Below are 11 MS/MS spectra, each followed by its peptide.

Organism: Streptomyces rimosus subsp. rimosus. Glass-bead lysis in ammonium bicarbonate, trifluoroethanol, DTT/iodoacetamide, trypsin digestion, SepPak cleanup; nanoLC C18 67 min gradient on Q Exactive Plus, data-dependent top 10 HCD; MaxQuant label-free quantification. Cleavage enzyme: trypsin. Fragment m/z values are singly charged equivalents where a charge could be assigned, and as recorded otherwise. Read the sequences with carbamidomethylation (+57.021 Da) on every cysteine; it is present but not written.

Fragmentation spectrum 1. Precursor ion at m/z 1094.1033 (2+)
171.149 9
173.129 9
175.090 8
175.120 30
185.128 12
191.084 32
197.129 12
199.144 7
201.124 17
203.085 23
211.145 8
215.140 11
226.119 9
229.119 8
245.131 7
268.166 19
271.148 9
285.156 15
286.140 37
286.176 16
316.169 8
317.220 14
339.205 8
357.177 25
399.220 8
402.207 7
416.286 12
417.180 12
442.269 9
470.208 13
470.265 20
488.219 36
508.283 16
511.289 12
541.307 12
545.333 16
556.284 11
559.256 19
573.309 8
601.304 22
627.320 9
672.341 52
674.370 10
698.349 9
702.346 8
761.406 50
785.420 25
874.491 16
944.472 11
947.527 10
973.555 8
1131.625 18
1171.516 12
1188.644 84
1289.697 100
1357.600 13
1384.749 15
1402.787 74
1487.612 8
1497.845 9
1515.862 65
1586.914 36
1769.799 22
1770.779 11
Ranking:
1) AMLGDIAILTGGTVISEEVGLK (99%)
Elemental formula: C96H167N23O32S | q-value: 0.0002 | Source protein: Chaperonin GroEL (groL1, A0ABY3Z162) | Precursor neutral mass: 2186.192 Da
Interpreted peaks:
mz,ion
173.129,int(TV-CO)
175.090,a2
185.128,int(IA)
197.129,int(LT-H2O)
201.124,int(TV)
203.085,b2
215.140,int(LT)
229.119,int(DI)
245.131,int(ML)
286.140,int(LGD)
316.169,b3
317.220,y3
357.177,int(GDIA)
416.286,y4
417.180,int(MLGD)
470.208,b5-H2O
488.219,b5
545.333,y5
573.309,a6
601.304,b6
672.341,b7
674.370,y6
761.406,y7
785.420,b8
874.491,y8
973.555,y9
1131.625,y11
1188.644,y12
1289.697,y13
1384.749,y14-H2O
1402.787,y14
1497.845,y15-H2O
1515.862,y15
1586.914,y16

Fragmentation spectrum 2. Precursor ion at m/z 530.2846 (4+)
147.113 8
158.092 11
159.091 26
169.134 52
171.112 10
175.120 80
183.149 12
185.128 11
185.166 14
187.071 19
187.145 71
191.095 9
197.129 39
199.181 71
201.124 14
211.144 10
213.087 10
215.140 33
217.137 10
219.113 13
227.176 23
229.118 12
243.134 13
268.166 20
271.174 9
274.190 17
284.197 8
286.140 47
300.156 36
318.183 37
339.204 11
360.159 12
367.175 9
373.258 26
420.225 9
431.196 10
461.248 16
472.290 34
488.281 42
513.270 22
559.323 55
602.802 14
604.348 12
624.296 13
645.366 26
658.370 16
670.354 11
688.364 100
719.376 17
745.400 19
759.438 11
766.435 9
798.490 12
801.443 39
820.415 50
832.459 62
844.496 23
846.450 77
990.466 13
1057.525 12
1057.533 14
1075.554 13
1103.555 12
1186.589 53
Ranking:
1) PVAAICHAPWTLIEADVVR (90%)
Elemental formula: C96H152N26O26S | Precursor neutral mass: 2117.109 Da
Interpreted peaks:
mz,ion
158.092,y1-NH3
159.091,imm(W)
169.134,a2
171.112,int(VA)
175.120,y1
185.128,int(AI)
187.071,int(AD)
187.145,int(TL-CO)
197.129,b2
199.181,int(LI-CO)
215.140,int(TL)
227.176,int(LI)
243.134,int(IE)
268.166,b3
274.190,y2
286.140,int(ADV)
339.204,b4
373.258,y3
488.281,y4
559.323,y5
602.802,b11++
670.354,y6-H2O
688.364,y6
745.400,y13-NH3++
801.443,y7
820.415,b8
1075.554,a10
1103.555,b10
1186.589,b11-H2O

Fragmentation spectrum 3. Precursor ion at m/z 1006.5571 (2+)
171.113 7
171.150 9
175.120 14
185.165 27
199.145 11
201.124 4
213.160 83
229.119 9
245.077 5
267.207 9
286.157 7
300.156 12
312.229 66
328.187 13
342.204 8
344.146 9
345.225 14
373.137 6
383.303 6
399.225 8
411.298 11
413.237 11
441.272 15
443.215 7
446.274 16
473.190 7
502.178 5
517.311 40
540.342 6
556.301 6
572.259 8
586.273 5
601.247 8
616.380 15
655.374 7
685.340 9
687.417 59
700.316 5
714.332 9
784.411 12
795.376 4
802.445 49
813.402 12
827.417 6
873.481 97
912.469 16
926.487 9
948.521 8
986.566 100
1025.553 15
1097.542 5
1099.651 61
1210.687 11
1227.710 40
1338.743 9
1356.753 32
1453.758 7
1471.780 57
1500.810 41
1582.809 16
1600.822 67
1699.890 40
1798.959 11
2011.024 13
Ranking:
1) VLVVEDEQLLADAVATGLR selected as M+1 (90%)
Elemental formula: C88H151N23O30 | Precursor neutral mass: 2011.100 Da (M+1 peak)
Interpreted peaks:
mz,ion
171.113,int(AV)
171.150,int(VV-CO)
175.120,y1
185.165,a2
199.145,int(VV)
201.124,int(VE-CO)
213.160,b2
229.119,int(VE)
245.077,int(ED)
300.156,int(LAD)
312.229,b3
328.187,int(VVE)
344.146,int(VED)
345.225,y3
373.137,int(DEQ)
383.303,a4
411.298,b4
413.237,int(LLAD)
441.272,int(LVVE)
443.215,int(VVED)
446.274,y4
473.190,int(VEDE)
502.178,int(EDEQ)
517.311,y5
540.342,b5
616.380,y6
655.374,b6
687.417,y7
784.411,b7
802.445,y8
873.481,y9
912.469,b8
986.566,y10
1025.553,b9
1099.651,y11
1210.687,y12-NH3
1227.710,y12
1338.743,y13-H2O
1356.753,y13
1453.758,y14-H2O
1471.780,y14
1582.809,y15-H2O
1600.822,y15
1699.890,y16
1798.959,y17

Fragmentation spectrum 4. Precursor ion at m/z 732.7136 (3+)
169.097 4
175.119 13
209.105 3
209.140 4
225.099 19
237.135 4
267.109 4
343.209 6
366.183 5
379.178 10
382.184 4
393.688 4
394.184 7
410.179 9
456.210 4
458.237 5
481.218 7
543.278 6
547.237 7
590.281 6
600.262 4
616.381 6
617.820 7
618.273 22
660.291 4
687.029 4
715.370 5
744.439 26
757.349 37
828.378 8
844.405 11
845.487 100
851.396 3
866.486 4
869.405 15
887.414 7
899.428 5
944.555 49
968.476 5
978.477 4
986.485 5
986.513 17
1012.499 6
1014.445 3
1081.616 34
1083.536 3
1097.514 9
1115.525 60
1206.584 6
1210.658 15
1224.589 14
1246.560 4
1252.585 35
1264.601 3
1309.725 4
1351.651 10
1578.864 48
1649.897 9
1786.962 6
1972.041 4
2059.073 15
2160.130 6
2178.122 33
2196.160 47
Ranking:
1) HSGGAHAPATVEHVTGAQSLIR (99%)
Elemental formula: C93H150N32O30 | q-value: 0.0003 | Source protein: Acetolactate synthase (ilvB2, A0ABY3YXL5) | Precursor neutral mass: 2195.119 Da
Interpreted peaks:
mz,ion
169.097,int(AP)
175.119,y1
209.105,int(AH)
209.140,int(HV-CO)
225.099,b2
237.135,int(HV)
267.109,int(EH)
382.184,a5
393.688,b9++
410.179,b5
547.237,b6
590.281,a7
600.262,b7-H2O
616.381,y5
618.273,b7
687.029,y21+++
744.439,y7
845.487,y8
869.405,b10-H2O
887.414,b10
944.555,y9
968.476,b11-H2O
986.485,b11
1081.616,y10
1097.514,b12-H2O
1115.525,b12
1210.658,y11
1224.589,a13
1252.585,b13
1309.725,y12
1351.651,b14
1578.864,y15
1649.897,y16
1786.962,y17
1972.041,y20
2059.073,y21

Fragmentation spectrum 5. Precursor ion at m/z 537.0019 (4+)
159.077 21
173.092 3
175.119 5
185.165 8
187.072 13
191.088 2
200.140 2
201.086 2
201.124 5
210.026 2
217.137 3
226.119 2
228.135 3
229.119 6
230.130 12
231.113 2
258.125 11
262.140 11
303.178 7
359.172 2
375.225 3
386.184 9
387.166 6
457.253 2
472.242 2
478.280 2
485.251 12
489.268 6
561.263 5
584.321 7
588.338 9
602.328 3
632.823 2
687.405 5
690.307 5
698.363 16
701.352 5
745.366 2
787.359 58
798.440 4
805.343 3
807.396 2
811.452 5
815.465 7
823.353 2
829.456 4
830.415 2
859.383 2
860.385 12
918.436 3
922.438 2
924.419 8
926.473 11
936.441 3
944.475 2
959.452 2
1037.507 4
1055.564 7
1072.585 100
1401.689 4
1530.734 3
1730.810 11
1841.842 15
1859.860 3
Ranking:
1) DAVEAEEHNLLHPEEEQR (99%)
Elemental formula: C89H137N27O35 | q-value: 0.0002 | Source protein: Pyruvate dehydrogenase E1 component (aceE1, A0ABY3Z6V9) | Precursor neutral mass: 2143.978 Da
Interpreted peaks:
mz,ion
159.077,a2
175.119,y1
187.072,b2
303.178,y2
478.280,int(HNLL)
561.263,y4
632.823,y10++
690.307,y5
701.352,y11++
787.359,y6
924.419,y7
1037.507,y8
1401.689,y11
1530.734,y12
1730.810,y14
1841.842,y15-H2O
1859.860,y15

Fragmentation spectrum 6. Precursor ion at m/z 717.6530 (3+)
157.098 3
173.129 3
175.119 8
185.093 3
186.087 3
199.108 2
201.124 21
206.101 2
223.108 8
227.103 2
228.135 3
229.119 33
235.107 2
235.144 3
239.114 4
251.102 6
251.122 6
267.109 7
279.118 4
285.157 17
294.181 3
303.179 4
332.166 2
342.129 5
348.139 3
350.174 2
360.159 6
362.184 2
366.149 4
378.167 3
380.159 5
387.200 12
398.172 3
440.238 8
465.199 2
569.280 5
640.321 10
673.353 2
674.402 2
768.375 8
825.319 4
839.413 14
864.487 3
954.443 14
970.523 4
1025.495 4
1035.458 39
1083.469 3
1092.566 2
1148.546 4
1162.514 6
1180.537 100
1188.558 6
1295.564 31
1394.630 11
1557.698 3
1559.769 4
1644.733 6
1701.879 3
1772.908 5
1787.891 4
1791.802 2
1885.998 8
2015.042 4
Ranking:
1) VEMFSYVDPEDAQAEHQR (99%)
Elemental formula: C92H135N25O33S | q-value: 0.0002 | Source protein: Serine--tRNA ligase (serS, A0ABY3Z2B6) | Precursor neutral mass: 2149.937 Da
Interpreted peaks:
mz,ion
175.119,y1
199.108,int(PE-CO)
201.124,a2
223.108,int(SY-CO)
227.103,int(PE)
229.119,b2
235.107,int(FS)
239.114,int(EH-CO)
251.102,int(SY)
251.122,int(MF-CO)
267.109,int(EH)
279.118,int(MF)
303.179,y2
332.166,a3
342.129,int(DPE)
348.139,int(MFS-H2O)
350.174,int(SYV)
360.159,b3
366.149,int(MFS)
378.167,int(YVD)
380.159,int(FSY-H2O)
398.172,int(FSY)
440.238,y3
465.199,int(SYVD)
569.280,y4
640.321,y5
768.375,y6
839.413,y7
954.443,y8
1180.537,y10
1295.564,y11
1394.630,y12
1557.698,y13
1644.733,y14
1791.802,y15

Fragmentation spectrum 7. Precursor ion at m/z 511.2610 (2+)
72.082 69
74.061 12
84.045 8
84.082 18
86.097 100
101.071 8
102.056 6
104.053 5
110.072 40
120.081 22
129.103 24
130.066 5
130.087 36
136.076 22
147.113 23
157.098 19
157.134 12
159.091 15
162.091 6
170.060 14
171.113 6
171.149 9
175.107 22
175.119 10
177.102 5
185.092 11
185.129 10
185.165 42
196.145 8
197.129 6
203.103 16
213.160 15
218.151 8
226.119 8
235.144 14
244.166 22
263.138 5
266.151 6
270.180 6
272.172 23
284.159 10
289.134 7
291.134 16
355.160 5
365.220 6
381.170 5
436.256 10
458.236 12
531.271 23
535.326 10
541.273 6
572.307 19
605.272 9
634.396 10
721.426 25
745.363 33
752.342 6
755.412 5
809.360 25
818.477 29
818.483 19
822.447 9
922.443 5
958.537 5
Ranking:
1) VLGFM(+15.99)GEPR (99%)
Elemental formula: C45H72N12O13S | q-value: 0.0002 | Source protein: Potassium-transporting ATPase KdpC subunit (kdpC, A0ABY3Z1T3) | Precursor neutral mass: 1020.507 Da
Interpreted peaks:
mz,ion
72.082,imm(V)
84.045,imm(E-H2O)
86.097,imm(L/I)
102.056,imm(E)
104.053,imm(M)
120.081,imm(F)
175.119,y1
185.165,a2
213.160,b2
270.180,b3
272.172,y2
458.236,y4
541.273,y5-CH4SO
605.272,y5
745.363,y7-CH4SO
752.342,y6
809.360,y7
922.443,y8

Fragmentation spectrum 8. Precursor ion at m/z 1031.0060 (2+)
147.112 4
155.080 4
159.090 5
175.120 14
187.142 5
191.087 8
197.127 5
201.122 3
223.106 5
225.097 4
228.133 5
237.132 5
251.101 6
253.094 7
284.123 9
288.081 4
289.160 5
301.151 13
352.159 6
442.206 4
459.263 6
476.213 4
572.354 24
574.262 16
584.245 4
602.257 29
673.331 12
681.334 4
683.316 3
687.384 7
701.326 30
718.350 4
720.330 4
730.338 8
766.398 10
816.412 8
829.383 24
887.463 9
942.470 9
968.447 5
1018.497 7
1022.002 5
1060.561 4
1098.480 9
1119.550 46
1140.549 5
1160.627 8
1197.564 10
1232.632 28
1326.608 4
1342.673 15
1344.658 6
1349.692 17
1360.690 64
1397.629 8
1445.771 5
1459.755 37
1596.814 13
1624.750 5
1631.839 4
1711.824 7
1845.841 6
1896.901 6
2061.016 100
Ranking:
1) SYVDHVQITMAEDIGIGGR (99%)
Elemental formula: C88H141N25O30S | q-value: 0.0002 | Source protein: Glucose-6-phosphate 1-dehydrogenase (zwf, A0ABY3ZA83) | Precursor neutral mass: 2059.997 Da
Interpreted peaks:
mz,ion
175.120,y1
223.106,a2
225.097,int(DH-CO)
228.133,int(VQ)
237.132,int(HV)
251.101,b2
253.094,int(DH)
289.160,y3
352.159,int(VDH)
459.263,y5
572.354,y6
574.262,a5
584.245,b5-H2O
602.257,b5
673.331,a6
683.316,b6-H2O
687.384,y7
701.326,b6
816.412,y8
829.383,b7
887.463,y9
942.470,b8
1018.497,y10
1022.002,p-H2O++
1119.550,y11
1232.632,y12
1342.673,y13-H2O
1360.690,y13
1459.755,y14
1596.814,y15
1711.824,y16
2061.016,p

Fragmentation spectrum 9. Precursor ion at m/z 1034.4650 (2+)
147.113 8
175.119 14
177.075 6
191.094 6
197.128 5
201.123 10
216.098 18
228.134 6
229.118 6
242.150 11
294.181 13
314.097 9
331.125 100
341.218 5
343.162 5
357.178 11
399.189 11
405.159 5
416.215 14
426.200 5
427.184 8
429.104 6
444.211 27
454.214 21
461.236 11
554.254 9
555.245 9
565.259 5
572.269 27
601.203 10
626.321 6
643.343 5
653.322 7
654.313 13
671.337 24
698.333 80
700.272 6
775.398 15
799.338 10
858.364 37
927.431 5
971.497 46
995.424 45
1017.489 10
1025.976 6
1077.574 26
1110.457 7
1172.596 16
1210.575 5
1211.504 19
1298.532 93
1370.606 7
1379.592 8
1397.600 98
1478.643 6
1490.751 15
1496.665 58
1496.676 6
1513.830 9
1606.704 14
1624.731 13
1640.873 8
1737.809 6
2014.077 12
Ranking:
1) TNDLQVVSTDHCPFCFK (99%)
Elemental formula: C89H134N24O29S2 | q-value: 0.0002 | Source protein: D-hydantoinase (SRIMR7_07385, A0ABY3Z0B3) | Precursor neutral mass: 2066.915 Da
Interpreted peaks:
mz,ion
147.113,y1
201.123,int(DL-CO)
216.098,b2
228.134,int(QV)
229.118,int(DL)
242.150,int(LQ)
294.181,y2
314.097,b3-NH3
331.125,b3
341.218,int(LQV)
343.162,int(NDL)
357.178,int(DLQ)
405.159,int(CPF)
416.215,a4
426.200,b4-H2O
427.184,b4-NH3
444.211,b4
454.214,y3
554.254,b5-H2O
555.245,b5-NH3
572.269,b5
643.343,a6
653.322,b6-H2O
654.313,b6-NH3
671.337,b6
698.333,y5
858.364,y6
995.424,y7
1110.457,y8
1210.575,b11
1211.504,y9
1298.532,y10
1370.606,b12
1379.592,y11-H2O
1397.600,y11
1478.643,y12-H2O
1496.665,y12
1606.704,y13-H2O
1624.731,y13
1737.809,y14

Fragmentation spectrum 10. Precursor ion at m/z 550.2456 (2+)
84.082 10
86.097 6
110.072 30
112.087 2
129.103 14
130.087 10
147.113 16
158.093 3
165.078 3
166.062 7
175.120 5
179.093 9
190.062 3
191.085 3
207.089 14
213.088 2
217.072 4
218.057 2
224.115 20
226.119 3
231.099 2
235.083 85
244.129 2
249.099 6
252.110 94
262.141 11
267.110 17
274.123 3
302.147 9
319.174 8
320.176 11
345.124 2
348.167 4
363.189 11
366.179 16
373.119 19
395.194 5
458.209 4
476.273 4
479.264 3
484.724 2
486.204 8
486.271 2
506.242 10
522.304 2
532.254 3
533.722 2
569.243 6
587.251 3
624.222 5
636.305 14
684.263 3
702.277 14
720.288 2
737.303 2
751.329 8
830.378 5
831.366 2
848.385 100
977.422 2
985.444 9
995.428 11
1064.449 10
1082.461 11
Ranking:
1) NHPDCLTDK (99%)
Elemental formula: C44H70N14O17S | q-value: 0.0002 | Source protein: Decarboxylase NovR (novR1, A0ABY3YSG9) | Precursor neutral mass: 1098.477 Da
Interpreted peaks:
mz,ion
84.082,imm(K-NH3)
86.097,imm(L/I)
110.072,imm(H)
129.103,y1-H2O
130.087,y1-NH3
147.113,y1
213.088,int(PD)
224.115,a2
235.083,b2-NH3
244.129,y2-H2O
252.110,b2
262.141,y2
274.123,int(CL)
363.189,y3
373.119,int(PDC)
476.273,y4
486.204,int(PDCL)
587.251,int(PDCLT)
624.222,b5
636.305,y5
702.277,int(PDCLTD)
737.303,b6
751.329,y6
830.378,y7-H2O
831.366,y7-NH3
848.385,y7
985.444,y8

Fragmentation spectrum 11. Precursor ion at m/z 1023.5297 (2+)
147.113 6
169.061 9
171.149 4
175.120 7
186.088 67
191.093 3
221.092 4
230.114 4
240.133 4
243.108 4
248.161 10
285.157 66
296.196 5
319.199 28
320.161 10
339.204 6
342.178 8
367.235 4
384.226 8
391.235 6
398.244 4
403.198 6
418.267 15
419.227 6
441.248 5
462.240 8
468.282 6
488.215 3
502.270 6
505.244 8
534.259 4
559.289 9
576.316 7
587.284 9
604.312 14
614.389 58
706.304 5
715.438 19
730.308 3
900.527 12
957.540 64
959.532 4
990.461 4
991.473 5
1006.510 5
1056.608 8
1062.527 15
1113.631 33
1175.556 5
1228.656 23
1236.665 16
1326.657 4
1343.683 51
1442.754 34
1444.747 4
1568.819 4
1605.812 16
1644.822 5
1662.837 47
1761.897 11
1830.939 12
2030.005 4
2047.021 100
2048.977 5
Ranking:
1) GQVVGYVDDGVGGQTPVVATK (99%)
Elemental formula: C89H144N24O31 | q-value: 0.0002 | Source protein: D-alanyl-D-alanine carboxypeptidase DacF (dacF, A0ABY3Z4N3) | Precursor neutral mass: 2045.045 Da
Interpreted peaks:
mz,ion
147.113,y1
169.061,b2-NH3
186.088,b2
221.092,int(GY)
230.114,int(QT)
243.108,int(GGQ)
248.161,y2
285.157,b3
296.196,int(PVV)
319.199,y3
320.161,int(VGY)
342.178,int(VGGQ)
367.235,int(PVVA)
384.226,b4
418.267,y4
419.227,int(VVGY)
441.248,b5
468.282,int(PVVAT)
576.316,a6
587.284,b6-NH3
604.312,b6
614.389,y6
715.438,y7
957.540,y10
990.461,b10
1056.608,y11
1113.631,y12
1228.656,y13
1326.657,y14-NH3
1343.683,y14
1442.754,y15
1605.812,y16
1644.822,y17-H2O
1662.837,y17
1761.897,y18